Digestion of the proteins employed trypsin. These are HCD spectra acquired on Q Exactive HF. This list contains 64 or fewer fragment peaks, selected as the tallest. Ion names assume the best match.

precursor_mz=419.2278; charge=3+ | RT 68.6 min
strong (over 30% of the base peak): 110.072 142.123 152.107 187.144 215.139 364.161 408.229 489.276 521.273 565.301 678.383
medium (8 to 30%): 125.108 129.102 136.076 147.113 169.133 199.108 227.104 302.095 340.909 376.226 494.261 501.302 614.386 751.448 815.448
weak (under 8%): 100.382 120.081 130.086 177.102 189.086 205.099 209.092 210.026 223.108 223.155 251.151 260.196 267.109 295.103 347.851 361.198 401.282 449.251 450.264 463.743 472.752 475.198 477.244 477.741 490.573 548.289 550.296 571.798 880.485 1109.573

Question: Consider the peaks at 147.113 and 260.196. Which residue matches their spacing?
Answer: The gap comes to 113.083. The residue that fits is leucine or isoleucine (L/I), residue mass 113.084.

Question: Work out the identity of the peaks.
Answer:
147.113 y(1)+
260.196 y(2)+
494.261 y(4)+
565.301 y(5)+
678.383 y(6)+
815.448 y(7)+
408.229 y(7)++
472.752 y(8)++
521.273 y(9)++
347.851 y(9)+++
571.798 y(10)++
215.139 b(2)+
1109.573 b(10)+
129.102 y(1)-H2O+
130.086 y(1)-NH3+
477.244 y(4)-NH3+
501.302 y(5)-CH4SO+
614.386 y(6)-CH4SO+
751.448 y(7)-CH4SO+
376.226 y(7)-CH4SO++
880.485 y(8)-CH4SO+
463.743 y(8)-H2O++
489.276 y(9)-CH4SO++
187.144 a(2)+
199.108 int(TP)
209.092 int(PE-H2O)
223.155 int(HL-CO)
227.104 int(PE)
251.151 int(HL)
267.109 int(EH)
364.161 int(PEH)
110.072 imm. H

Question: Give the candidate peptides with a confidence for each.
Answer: LTPEHLASM(+15.99)IK (confidence 0.99)